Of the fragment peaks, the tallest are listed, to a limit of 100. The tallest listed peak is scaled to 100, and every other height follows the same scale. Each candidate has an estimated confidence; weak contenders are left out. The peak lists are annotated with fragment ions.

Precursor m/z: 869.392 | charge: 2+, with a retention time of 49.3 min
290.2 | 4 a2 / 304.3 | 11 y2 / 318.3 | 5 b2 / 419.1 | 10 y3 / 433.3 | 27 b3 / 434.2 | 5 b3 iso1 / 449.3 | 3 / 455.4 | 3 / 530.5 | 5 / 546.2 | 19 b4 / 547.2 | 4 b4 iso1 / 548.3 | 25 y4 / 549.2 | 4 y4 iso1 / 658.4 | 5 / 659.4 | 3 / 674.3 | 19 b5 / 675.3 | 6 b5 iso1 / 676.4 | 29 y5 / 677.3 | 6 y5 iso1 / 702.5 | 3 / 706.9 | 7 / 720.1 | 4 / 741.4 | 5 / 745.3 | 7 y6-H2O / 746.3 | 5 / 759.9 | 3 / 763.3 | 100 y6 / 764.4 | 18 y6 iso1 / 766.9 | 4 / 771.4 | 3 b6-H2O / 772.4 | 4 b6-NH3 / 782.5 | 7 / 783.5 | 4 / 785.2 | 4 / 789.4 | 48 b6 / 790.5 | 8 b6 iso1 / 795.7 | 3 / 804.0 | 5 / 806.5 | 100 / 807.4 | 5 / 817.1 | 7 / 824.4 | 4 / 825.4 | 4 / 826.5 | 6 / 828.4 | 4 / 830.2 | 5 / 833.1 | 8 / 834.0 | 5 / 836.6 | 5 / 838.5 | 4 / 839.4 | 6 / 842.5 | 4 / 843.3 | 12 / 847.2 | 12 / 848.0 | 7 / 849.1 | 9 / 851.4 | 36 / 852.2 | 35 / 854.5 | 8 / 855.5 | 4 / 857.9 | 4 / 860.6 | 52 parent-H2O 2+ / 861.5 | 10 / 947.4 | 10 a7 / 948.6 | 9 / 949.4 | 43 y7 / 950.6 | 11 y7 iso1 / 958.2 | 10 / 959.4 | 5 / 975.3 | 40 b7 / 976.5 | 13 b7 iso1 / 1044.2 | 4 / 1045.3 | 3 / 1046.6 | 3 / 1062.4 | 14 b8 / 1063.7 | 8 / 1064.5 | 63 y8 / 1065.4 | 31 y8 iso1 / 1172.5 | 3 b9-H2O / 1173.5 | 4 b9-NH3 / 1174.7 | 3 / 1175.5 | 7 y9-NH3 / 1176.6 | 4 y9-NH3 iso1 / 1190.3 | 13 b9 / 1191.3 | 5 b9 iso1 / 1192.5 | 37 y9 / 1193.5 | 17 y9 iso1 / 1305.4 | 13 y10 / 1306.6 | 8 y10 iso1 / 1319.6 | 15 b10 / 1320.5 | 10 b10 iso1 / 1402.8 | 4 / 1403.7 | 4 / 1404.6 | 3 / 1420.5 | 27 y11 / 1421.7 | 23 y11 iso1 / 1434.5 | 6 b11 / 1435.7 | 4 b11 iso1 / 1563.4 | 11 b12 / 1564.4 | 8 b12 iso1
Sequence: (+57.02)-IFDLQDWSQEDER
Confidence: 75%
Other candidates: something unlisted (prob. 25%)
Neutral mass: 1736.769 Da

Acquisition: The sample under study is from Mus musculus. Experimental condition: material: heart ventricle lysate; treatment: no antibody (beads only). Protease for the digest: trypsin. Instrument and fragmentation method: LTQ Orbitrap Discovery, CID. Fragment masses are of low resolution, good to about 0.5 m/z.